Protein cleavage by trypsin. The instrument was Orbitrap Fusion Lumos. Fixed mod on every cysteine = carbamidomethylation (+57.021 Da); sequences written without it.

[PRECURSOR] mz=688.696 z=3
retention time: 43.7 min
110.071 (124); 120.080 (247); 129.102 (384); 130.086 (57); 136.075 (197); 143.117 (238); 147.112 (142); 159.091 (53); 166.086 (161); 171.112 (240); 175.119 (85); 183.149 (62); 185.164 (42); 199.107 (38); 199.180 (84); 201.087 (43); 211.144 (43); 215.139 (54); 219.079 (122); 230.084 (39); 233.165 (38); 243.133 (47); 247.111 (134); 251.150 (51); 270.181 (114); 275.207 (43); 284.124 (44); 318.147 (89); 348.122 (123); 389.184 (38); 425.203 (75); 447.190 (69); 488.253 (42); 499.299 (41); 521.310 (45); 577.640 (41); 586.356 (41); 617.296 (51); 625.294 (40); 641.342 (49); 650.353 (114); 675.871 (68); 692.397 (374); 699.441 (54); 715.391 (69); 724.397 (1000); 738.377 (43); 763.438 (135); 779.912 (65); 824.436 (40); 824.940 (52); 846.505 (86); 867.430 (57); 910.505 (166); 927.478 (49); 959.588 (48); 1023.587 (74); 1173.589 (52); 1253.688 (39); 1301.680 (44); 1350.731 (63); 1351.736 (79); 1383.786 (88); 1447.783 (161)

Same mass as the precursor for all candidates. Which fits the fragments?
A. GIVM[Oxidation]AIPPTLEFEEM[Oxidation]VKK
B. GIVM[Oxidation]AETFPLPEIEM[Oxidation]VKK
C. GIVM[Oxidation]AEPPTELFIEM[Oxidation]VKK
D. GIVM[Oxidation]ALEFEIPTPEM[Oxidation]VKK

The answer is C. Totals of matched b and y ions: 8 for A, 12 for B, 17 for C and 8 for D.

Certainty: almost certain, 99%
Explained peaks:
y12++: 724.40
y1-H2O: 129.10
y12-CH4SO++: 692.40
immonium F: 120.08
b2: 171.11
a2: 143.12
y7: 910.51
y12: 1447.78
y1: 147.11
y6: 763.44
int(VM[Oxidation]): 247.11
int(M[Oxidation]AE): 348.12
int(M[Oxidation]A): 219.08
b3: 270.18
y5: 650.35
int(VM[Oxidation]A): 318.15
y12-CH4SO: 1383.79
y7-CH4SO: 846.51
y11 isotope: 1351.74
int(EPPT): 425.20
y8: 1023.59
int(VM[Oxidation]AE): 447.19
y12-H2O++: 715.39
y11++: 675.87
y13-H2O++: 779.91
y11: 1350.73
y1-NH3: 130.09
y6-CH4SO: 699.44
int(EL-CO): 215.14
y14++ isotope: 824.94
b6: 617.30
y8-CH4SO: 959.59
int(EL): 243.13
y4: 521.31
y2: 275.21
int(AE): 201.09
b5: 488.25
y5-CH4SO: 586.36
y14++: 824.44
y10: 1253.69
int(PT): 199.11
Likely interfering peptide: FHATLAPEFANELETYGR, charge 3, m/z 689.34; its peaks: y1 175.12, y5 625.29, b6 641.34, y6 738.38, b8 867.43